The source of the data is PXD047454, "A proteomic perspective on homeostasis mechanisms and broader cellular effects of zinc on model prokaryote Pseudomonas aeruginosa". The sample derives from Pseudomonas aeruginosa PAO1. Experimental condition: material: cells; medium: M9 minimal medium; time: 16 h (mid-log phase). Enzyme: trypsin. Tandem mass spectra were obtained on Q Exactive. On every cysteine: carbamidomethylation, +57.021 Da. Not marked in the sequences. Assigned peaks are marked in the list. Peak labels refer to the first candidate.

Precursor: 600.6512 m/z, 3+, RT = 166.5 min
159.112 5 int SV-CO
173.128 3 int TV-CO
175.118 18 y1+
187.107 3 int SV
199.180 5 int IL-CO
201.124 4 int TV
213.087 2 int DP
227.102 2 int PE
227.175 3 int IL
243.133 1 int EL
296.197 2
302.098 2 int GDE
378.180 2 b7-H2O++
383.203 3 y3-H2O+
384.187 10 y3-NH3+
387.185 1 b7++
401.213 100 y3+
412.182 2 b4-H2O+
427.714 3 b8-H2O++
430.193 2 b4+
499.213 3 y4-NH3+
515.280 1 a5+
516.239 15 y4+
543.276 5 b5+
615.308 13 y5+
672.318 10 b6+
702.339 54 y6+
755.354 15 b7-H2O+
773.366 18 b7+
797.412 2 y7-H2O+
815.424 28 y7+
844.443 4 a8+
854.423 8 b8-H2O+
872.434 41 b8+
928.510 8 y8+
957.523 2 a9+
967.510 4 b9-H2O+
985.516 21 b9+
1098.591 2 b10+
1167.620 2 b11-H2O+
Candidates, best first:
1) KGDELETVILSVDPER, firm
Mods: none | Theoretical neutral mass: 1798.9313 Da | Protein: Small ribosomal subunit protein bS1 (rpsA, Q9HZ71) | Protein positions: 411-426 | Species: Pseudomonas aeruginosa | Order not shown by the fragments: K1-E4, P14-E15